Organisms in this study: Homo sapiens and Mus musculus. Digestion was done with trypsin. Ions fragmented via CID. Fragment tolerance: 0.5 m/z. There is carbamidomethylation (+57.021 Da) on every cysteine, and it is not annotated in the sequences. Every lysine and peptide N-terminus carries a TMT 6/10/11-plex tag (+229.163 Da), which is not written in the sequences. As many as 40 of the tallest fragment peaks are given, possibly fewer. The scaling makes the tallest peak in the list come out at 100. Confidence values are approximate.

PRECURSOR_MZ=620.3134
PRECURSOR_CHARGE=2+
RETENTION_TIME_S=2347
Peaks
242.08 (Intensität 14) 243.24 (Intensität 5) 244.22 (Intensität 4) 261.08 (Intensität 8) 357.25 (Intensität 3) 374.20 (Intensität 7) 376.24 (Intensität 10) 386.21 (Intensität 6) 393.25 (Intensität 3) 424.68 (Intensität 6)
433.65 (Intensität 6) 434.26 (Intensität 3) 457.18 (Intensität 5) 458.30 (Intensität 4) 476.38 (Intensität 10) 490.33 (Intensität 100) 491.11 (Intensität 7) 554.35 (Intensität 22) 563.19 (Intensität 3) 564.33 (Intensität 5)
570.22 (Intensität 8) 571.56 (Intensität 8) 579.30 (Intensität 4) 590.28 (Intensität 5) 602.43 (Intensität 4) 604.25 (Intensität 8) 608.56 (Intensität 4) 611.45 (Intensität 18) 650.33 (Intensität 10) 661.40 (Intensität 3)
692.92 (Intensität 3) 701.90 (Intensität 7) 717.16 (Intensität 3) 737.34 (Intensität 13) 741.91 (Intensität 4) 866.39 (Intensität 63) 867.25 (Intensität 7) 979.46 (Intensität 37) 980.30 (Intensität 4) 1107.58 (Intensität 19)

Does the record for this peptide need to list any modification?
Nope.

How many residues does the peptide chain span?
The peptide is 8 residues long.

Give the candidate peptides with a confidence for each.
#1 YWASELQN | 0.99

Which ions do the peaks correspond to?
261.08 (y2), 357.25 (y3-NH3), 374.20 (y3), 393.25 (b1), 579.30 (b2), 590.28 (y5), 611.45 (parent-H2O^2), 650.33 (b3), 661.40 (y6), 737.34 (b4), 866.39 (b5), 867.25 (b5 isotope), 979.46 (b6), 980.30 (b6 isotope), 1107.58 (b7)

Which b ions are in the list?
b1, b2, b3, b4, b5, b6 and b7.

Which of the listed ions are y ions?
y2, y3, y5 and y6.

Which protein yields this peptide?
Long-chain specific acyl-CoA dehydrogenase, mitochondrial (ACADL, P28330, Homo sapiens), residues 370 to 377; number of other genes with the same peptide: 1.